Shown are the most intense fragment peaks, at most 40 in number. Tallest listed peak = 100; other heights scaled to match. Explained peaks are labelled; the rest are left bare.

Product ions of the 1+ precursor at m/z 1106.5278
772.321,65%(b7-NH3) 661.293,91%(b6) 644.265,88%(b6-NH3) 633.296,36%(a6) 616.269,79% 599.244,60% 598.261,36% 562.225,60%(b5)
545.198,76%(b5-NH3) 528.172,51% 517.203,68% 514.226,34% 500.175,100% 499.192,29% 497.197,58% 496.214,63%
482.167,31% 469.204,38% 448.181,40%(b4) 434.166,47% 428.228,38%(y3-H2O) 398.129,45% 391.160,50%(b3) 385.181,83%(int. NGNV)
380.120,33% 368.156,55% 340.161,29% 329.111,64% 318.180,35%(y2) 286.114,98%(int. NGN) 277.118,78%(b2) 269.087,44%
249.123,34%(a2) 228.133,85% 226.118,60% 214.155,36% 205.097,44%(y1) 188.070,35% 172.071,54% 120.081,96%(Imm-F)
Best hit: FENGNVQLW 99%
PTMs: none | Elemental formula: C51H71N13O15 | Calculated monoisotopic mass: 1105.5193 Da | Error: +1.1 ppm | Explained intensity: 45% | Bonds covered: 7 of 8 | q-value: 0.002 | Protein: GATOR2 complex protein WDR24 (WDR24, Q96S15) | Measured neutral mass: 1105.521 Da | Stretches of unproven order: F1-E2

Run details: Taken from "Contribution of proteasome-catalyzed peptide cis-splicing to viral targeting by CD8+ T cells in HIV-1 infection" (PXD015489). Taxon: Homo sapiens. Undigested sample; no protease applied. Analysis was carried out on Orbitrap Fusion Lumos.